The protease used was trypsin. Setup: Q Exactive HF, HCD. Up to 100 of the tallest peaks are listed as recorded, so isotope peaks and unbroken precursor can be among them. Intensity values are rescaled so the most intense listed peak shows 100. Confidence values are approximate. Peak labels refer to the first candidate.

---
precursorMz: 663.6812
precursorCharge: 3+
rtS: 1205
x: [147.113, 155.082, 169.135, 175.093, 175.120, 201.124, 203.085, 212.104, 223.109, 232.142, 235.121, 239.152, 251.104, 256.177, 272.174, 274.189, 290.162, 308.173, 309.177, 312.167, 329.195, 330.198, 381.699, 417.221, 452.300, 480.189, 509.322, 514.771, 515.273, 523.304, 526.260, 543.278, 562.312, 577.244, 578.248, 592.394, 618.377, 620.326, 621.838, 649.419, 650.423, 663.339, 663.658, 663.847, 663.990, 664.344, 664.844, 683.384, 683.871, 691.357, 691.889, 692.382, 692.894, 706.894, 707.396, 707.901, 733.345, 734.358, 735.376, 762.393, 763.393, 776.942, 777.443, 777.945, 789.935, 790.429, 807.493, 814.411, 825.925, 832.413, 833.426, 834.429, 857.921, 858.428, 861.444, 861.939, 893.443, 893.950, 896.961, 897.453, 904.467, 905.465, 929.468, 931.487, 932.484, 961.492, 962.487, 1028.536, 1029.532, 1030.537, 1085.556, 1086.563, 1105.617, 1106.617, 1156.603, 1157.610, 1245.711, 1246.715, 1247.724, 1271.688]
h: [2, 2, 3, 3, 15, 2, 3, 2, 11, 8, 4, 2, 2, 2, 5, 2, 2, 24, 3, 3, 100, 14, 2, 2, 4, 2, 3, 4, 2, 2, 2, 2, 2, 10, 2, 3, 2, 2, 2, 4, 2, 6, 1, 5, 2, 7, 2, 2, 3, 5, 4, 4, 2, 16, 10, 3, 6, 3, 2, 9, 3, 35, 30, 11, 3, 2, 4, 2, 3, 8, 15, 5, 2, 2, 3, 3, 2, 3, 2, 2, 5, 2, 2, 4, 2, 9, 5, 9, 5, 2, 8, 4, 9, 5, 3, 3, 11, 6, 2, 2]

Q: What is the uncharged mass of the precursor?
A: Computed: 1988.022 Da. Method: (m/z − 1.00728) × 3.

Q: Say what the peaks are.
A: 175.120 = y1, 232.142 = y2, 329.195 = y3, 480.189 = y4, 577.244 = y5, 733.345 = y6, 832.413 = y7, 931.487 = y8, 1028.536 = y9, 514.771 = y9 2+, 1085.556 = y10, 543.278 = y10 2+, 1156.603 = y11, 308.173 = b3, 691.357 = b7, 762.393 = b8, 381.699 = b8 2+, 833.426 = b9, 417.221 = b9 2+, 904.467 = b10, 961.492 = b11, 706.894 = b15 2+, 312.167 = y3-NH3, 290.162 = b3-H2O, 155.082 = int. GP, 212.104 = int. PN, 235.121 = int. HP, 256.177 = int. VR, 452.300 = int. PVVR, 309.177 = b3 iso1, 330.198 = y3 iso1, 515.273 = y9 2+ iso1, 578.248 = y5 iso1, 707.396 = b15 2+ iso1, 707.901 = b15 2+ iso2, 763.393 = b8 iso1, 834.429 = b9 iso1, 905.465 = b10 iso1, 932.484 = y8 iso1, 962.487 = b11 iso1, 1029.532 = y9 iso1, 1030.537 = y9 iso2, 1086.563 = y10 iso1, 1157.610 = y11 iso1

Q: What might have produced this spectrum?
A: VAHPNTAAAAGPVVRPC(+47.98)PGR (probable, 90%)